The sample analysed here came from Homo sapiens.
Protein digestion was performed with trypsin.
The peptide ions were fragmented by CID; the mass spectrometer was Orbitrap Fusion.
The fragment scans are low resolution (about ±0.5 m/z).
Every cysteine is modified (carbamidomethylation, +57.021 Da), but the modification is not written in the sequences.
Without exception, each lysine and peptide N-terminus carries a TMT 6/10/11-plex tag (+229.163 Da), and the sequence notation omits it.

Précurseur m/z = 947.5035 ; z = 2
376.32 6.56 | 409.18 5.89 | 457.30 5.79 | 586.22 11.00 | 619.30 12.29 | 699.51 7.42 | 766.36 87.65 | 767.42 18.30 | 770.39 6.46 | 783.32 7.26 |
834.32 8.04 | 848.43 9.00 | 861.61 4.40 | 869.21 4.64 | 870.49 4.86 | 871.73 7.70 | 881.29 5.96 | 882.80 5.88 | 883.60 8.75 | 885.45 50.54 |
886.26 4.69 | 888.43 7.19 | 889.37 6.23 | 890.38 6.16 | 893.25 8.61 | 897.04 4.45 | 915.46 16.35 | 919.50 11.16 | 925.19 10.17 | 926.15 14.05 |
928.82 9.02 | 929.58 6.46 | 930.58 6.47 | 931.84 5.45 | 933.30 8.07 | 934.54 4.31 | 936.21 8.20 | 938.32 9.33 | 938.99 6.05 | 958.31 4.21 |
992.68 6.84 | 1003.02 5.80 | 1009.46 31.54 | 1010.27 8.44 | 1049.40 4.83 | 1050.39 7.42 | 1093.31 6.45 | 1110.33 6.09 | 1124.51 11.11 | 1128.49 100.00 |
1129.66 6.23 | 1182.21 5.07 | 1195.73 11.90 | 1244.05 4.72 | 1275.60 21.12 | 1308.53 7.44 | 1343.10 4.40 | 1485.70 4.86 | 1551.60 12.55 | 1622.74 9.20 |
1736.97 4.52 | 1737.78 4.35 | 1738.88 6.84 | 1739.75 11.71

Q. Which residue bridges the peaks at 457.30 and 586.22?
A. They sit 128.92 apart, and that matches glutamate (E) (residue mass 129.04).

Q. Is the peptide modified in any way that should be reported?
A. None.

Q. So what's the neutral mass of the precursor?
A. 1892.992 Da, found by subtracting 1.00728 from the m/z and multiplying the difference by 2.

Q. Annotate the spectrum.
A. 409.18 y3, 619.30 y5, 766.36 y6, 881.29 y7, 1009.46 y8, 1124.51 y9, 1195.73 y10, 1308.53 y11, 1551.60 y13, 457.30 b2, 586.22 b3, 699.51 b4, 770.39 b5, 885.45 b6, 1128.49 b8, 1275.60 b9, 1485.70 b11, 1622.74 b12, 938.32 precursor-H2O++, 767.42 y6 isotope, 886.26 b6 isotope, 1010.27 y8 isotope, 1129.66 b8 isotope

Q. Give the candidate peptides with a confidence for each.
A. LNELADQDFPLHPR
Certainty: 99%

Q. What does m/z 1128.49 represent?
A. The ion at m/z 1128.49 is b8, corresponding to the first 8 residues (LNELADQD), charge 1+.

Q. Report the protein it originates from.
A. Tripartite motif-containing protein 2 (TRIM2, Q9C040), residues 281 to 294.

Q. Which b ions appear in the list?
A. b2, b3, b4, b5, b6, b8, b9, b11 and b12.

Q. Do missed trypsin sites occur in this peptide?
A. No missed cleavages.